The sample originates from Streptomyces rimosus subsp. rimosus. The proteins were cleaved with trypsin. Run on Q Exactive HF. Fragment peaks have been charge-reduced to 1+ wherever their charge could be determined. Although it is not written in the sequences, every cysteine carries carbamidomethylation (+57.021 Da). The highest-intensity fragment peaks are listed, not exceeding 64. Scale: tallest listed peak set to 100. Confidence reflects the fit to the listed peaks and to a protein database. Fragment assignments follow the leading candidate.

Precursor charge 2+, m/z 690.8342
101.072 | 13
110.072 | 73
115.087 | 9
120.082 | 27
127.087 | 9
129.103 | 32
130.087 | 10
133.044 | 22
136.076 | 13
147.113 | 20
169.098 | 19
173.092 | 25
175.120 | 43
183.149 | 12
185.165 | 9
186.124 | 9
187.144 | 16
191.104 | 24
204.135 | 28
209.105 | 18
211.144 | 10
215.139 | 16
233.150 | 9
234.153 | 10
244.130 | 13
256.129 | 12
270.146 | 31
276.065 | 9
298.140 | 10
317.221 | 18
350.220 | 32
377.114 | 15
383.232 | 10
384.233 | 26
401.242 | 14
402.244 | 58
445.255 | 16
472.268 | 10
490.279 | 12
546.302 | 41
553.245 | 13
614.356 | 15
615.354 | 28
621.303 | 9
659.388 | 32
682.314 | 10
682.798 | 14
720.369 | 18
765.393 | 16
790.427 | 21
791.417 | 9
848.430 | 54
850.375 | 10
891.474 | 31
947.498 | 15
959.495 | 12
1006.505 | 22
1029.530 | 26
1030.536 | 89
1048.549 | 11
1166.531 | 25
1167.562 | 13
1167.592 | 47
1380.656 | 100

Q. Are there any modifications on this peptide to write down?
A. No modification to report.

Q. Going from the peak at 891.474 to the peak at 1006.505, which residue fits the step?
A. The spacing of 115.031 matches aspartate (D), whose residue mass is 115.027.

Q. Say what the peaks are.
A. 175.120: y_1, 445.255: y_4, 546.302: y_5, 659.388: y_6, 790.427: y_7, 891.474: y_8, 1006.505: y_9, 1166.531: y_10, 215.139: b_2, 187.144: a_2, 682.314: p-NH3 2+, 101.072: imm Q, 133.044: imm C(cam)

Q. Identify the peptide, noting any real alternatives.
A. LTCDTMLTAAQR
Certainty: 99%

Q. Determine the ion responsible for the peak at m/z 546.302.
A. The signal at m/z 546.302 is annotated y_5: the last 5 residues (TAAQR), charge 1+.

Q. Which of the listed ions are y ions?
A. y1, y4, y5, y6, y7, y8, y9 and y10.

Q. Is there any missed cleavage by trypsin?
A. The peptide contains none.

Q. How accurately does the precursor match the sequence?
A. The error is +0.1 ppm relative to the theoretical m/z of 690.8341.